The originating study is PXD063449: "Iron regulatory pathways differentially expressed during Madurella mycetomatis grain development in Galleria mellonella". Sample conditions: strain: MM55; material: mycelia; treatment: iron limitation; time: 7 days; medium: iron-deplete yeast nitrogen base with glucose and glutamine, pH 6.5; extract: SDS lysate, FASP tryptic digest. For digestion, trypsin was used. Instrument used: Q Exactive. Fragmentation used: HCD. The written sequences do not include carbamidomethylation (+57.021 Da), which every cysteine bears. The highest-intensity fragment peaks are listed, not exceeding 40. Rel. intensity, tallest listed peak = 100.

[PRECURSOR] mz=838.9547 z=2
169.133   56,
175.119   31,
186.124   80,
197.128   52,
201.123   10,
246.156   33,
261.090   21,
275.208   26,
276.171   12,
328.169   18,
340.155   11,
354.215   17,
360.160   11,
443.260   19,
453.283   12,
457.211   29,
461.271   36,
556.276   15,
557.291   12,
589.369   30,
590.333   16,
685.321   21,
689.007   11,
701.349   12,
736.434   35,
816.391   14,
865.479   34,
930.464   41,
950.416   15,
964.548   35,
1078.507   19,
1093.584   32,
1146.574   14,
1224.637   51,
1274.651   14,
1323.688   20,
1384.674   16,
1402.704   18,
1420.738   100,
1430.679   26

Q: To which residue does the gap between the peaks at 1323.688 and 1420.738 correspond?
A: The gap amounts to 97.050; the matching residue is proline (P) at residue mass 97.053.

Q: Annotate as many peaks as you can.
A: 169.13 internal-PV-28; 186.12 internal-GK; 197.13 internal-PV; 261.09 internal-ME; 275.21 y2; 276.17 internal-FK; 328.17 internal-PVM; 354.22 b4; 360.16 internal-VME; 443.26 y4-18; 453.28 b5; 457.21 internal-PVME; 461.27 y4; 589.37 y5; 685.32 internal-PVMEVE; 736.43 y6; 865.48 y7; 964.55 y8; 1093.58 y9; 1224.64 y10; 1323.69 y11; 1384.67 b13-18; 1402.70 b13; 1420.74 y12

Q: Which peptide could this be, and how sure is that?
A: AGKPVMEVEFKGEKK
ID confidence: 99%

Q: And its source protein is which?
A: Heat shock 70 kDa protein (MMYC01_202034, A0A175WDC7), residues 96 to 110.

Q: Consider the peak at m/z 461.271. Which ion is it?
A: m/z 461.271 represents y4, namely the last 4 residues (GEKK), charge 1+.

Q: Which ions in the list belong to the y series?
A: y2, y4, y5, y6, y7, y8, y9, y10, y11 and y12.

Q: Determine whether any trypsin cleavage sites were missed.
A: 2 (after K11 and K14).